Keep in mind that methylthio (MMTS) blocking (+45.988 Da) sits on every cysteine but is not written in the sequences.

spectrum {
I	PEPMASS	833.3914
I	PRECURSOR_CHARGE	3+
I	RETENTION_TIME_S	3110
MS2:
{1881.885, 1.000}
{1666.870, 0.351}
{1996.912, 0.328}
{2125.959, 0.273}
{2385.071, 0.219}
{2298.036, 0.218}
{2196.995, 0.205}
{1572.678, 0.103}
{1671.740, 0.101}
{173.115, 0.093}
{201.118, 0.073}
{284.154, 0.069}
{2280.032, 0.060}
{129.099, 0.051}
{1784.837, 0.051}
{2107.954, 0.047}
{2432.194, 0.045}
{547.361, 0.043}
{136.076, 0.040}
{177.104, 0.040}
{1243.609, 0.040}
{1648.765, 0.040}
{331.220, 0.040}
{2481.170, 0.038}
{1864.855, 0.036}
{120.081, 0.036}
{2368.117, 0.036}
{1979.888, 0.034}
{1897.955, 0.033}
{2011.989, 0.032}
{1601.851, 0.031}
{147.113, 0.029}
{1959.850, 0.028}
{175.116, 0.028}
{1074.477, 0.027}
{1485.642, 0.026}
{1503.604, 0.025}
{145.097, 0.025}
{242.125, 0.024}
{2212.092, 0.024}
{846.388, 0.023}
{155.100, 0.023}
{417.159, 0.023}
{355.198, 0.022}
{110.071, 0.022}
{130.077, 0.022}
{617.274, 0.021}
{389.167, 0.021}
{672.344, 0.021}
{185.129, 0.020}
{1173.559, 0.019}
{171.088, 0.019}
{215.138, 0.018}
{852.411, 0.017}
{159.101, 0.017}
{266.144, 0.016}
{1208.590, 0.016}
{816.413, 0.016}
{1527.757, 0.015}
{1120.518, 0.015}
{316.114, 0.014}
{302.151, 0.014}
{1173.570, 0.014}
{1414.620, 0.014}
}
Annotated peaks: Imm-Y = 136.076, y1 = 175.116, int. TI = 215.138, int. AED = 316.114, y2 = 331.220, b4-H2O = 355.198, int. STAE = 389.167, int. TAED = 417.159, b6 = 617.274, y5 = 672.344, y11 = 1414.620, y12 = 1485.642, y13 = 1572.678, y14 = 1671.740, y15 = 1784.837, y16-NH3 = 1864.855, y16 = 1881.885, y17-NH3 = 1979.888, y17 = 1996.912, y18-H2O = 2107.954, y18 = 2125.959, y19 = 2196.995, y20-H2O = 2280.032, y20 = 2298.036, y21 = 2385.071
What it could be:
1. ISTAEDPIVSASCTIYEPEDRR [very high]
Mods: only the fixed ones; Elemental formula: C104H168N28O39S2; Calculated monoisotopic mass: 2497.1465 Da; Precursor mass error: +2.4 ppm; Matched intensity: 66%; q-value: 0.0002; Measured neutral mass: 2497.152 Da; Residues the ladder does not order: S12-E17, P18-D20

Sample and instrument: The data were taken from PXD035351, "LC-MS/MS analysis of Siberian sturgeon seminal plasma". Organism of origin: Acipenser baerii. Sample conditions: material: seminal plasma; treatment: LH-RH injection. The peptides result from digestion with trypsin. Recorded on Orbitrap Exploris 480.